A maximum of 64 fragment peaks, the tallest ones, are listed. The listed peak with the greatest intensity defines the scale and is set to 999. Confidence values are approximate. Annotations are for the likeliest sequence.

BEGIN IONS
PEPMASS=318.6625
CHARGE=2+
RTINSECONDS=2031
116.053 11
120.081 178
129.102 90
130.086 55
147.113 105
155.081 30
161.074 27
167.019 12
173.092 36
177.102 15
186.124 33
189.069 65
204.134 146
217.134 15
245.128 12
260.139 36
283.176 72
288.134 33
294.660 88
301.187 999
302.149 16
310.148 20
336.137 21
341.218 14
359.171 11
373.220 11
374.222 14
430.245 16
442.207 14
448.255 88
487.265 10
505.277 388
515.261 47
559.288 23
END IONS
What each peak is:
ion	m/z
y1+	147.113
y2+	204.134
y3+	301.187
y4+	448.255
y5+	505.277
b2+	189.069
b3+	336.137
y1-H2O+	129.102
y1-NH3+	130.086
y2-H2O+	186.124
y3-H2O+	283.176
y4-H2O+	430.245
a2+	161.074
parent-NH3++	310.148
internal-PG	155.081
internal-FP-CO	217.134
internal-FP	245.128
internal-GFP	302.149
internal-GFPG	359.171
immonium F	120.081
Likeliest peptide: MGFPGK
Confidence in the match: 99%
Formula: C29H45N7O7S; Intensity explained: 87%; Bonds covered: 5 of 5; Precursor neutral mass: 635.310 Da; Order not shown by the fragments: none

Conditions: Source organism: Homo sapiens. Protease: trypsin. Fragmentation: HCD.